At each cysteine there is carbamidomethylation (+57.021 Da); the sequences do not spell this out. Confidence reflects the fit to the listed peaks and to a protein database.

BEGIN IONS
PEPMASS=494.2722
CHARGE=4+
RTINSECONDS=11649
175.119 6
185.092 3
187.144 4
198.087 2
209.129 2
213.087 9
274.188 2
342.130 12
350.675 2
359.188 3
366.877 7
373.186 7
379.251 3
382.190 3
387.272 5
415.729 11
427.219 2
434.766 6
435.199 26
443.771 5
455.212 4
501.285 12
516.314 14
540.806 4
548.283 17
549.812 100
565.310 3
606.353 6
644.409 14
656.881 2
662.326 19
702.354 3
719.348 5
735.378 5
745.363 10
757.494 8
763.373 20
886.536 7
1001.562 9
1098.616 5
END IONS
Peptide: RYDLNTLPDELKELVR
How sure: 99%
Formula: C87H144N24O28
Backbone bonds with an ion: 13 of 15
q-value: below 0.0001
Residues the ladder does not order: R1-D3
What each peak is: 175.12 = y1 | 274.19 = y2 | 387.27 = y3 | 516.31 = y4 | 644.41 = y5 | 757.49 = y6 | 379.25 = y6^2+ | 886.54 = y7 | 443.77 = y7^2+ | 1001.56 = y8 | 501.29 = y8^2+ | 1098.62 = y9 | 549.81 = y9^2+ | 366.88 = y9^3+ | 606.35 = y10^2+ | 656.88 = y11^2+ | 435.20 = b3 | 548.28 = b4 | 662.33 = b5 | 763.37 = b6 | 382.19 = b6^2+ | 434.77 = y7-H2O^2+ | 540.81 = y9-H2O^2+ | 745.36 = b6-H2O | 373.19 = b6-H2O^2+ | 735.38 = a6 | 185.09 = internal-PD-CO | 213.09 = internal-PD | 342.13 = internal-PDE | 427.22 = internal-TLPD | 455.21 = internal-LPDE

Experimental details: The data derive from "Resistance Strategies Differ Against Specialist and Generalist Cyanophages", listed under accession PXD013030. The sample: organism: Synechococcus; treatment: cyanophage infection. Digested with trypsin. Instrument: Q Exactive, HCD.